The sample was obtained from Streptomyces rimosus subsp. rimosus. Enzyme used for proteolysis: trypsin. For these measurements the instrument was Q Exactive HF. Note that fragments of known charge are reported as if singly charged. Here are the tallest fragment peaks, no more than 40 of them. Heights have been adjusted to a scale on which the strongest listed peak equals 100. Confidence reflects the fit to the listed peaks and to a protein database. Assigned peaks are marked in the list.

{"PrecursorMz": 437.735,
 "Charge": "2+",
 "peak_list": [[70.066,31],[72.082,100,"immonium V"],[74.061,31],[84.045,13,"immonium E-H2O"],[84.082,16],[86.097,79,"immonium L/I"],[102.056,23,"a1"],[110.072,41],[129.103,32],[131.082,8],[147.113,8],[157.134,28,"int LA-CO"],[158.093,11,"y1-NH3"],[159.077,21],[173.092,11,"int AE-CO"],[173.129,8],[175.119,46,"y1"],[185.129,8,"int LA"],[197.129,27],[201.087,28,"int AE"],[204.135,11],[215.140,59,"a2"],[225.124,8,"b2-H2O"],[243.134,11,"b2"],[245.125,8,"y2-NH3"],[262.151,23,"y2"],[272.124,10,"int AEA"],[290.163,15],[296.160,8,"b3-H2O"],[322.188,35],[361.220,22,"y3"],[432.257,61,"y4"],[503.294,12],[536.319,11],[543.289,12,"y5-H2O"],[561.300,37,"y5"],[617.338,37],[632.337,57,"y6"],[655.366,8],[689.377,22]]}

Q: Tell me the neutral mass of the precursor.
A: M = (m/z − 1.00728) × 2 = 873.455 Da.

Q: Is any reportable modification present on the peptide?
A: No reportable modification.

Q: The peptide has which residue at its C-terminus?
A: Arginine (R).

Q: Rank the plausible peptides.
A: {"ELAEAVSR": "99%"}

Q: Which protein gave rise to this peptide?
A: Actinorhodin polyketide putative beta-ketoacyl synthase 1 (SRIMR7_02395, A0ABY3YSM3), residues 288 to 295.

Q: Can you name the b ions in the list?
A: b2.